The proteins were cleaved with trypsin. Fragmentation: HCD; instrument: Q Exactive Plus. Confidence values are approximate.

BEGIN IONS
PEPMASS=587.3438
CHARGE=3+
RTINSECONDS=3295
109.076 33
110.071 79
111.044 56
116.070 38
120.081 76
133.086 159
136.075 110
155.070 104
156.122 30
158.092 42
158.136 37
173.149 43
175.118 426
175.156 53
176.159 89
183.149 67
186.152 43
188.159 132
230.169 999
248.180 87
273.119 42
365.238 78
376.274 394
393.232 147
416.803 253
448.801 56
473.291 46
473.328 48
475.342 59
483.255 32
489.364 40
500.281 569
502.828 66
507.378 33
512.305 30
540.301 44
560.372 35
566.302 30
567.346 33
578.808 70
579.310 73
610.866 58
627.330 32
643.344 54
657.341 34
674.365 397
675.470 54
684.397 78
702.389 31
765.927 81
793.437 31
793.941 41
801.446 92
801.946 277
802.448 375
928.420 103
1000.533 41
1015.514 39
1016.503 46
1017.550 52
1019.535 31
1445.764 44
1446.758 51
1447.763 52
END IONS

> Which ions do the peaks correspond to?
120.081	F immonium
136.075	Y immonium
230.169	intact tag
365.238	a1
376.274	y1
393.232	b1
416.803	y3²⁺
475.342	y2
502.828	y5²⁺
512.305	a2
540.301	b2
567.346	y6²⁺
610.866	y7²⁺
627.330	b3
643.344	b7²⁺
684.397	y8²⁺
928.420	b6

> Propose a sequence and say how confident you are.
- (tmt)-YFSEGDK(tmt)VK(tmt): 99%

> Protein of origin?
Inosine-5'-monophosphate dehydrogenase 1 (Impdh1, P50096), residues 430 to 438.

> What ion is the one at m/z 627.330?
Ion b3 is the peak at m/z 627.330: the first 3 residues (YFS), charge 1+.

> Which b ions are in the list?
b1, b2, b3, b6 and b7.